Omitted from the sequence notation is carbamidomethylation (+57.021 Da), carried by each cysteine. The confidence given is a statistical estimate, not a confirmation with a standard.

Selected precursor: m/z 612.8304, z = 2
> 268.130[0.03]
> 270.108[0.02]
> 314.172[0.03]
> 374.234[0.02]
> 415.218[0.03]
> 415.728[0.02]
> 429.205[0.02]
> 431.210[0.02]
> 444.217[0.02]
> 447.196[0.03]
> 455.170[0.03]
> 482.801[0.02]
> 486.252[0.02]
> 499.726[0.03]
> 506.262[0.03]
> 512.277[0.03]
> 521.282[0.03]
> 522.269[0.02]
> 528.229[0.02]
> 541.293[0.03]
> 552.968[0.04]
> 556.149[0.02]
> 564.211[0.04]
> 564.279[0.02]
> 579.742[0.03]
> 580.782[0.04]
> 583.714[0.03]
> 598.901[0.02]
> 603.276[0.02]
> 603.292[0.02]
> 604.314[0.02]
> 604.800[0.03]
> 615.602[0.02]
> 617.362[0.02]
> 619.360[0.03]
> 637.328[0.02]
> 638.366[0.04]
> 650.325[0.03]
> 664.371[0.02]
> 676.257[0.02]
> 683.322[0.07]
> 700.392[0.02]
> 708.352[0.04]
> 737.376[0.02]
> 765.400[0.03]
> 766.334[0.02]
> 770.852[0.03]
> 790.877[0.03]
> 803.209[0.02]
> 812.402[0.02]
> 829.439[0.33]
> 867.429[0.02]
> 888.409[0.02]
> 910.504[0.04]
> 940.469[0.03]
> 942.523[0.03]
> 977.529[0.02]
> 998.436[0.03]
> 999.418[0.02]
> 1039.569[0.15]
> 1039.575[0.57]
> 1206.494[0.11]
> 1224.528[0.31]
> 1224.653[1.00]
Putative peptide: GQPLPDKDLNK
Confidence in the match: 0.95
Formula: C53H89N15O18
Calculated mass: 1223.6510 Da
Mass error: -3.9 ppm
Share of listed intensity explained: 51%
Backbone bonds with an ion: 5 of 10
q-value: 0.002
Protein: Phosphoribosylformylglycinamidine synthase subunit PurL (purL, B2UP02)
Precursor neutral mass: 1223.646 Da
Termini: one end was not made by the enzyme
Fragment matches: 374.234: y3; 617.362: y5; 829.439: y7; 415.218: y7^2; 942.523: y8; 1039.575: y9; 604.314: precursor-17^2; 1224.653: precursor

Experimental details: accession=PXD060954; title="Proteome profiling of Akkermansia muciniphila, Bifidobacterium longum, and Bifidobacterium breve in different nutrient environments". Material from Akkermansia muciniphila ATCC BAA-835 was analysed. Sample conditions: strain: ATCC BAA-835; treatment: monoculture; medium: BHI base medium; material: cell pellet; time: 24 h. Enzymatic digestion was performed using trypsin. Spectra were acquired on timsTOF Pro.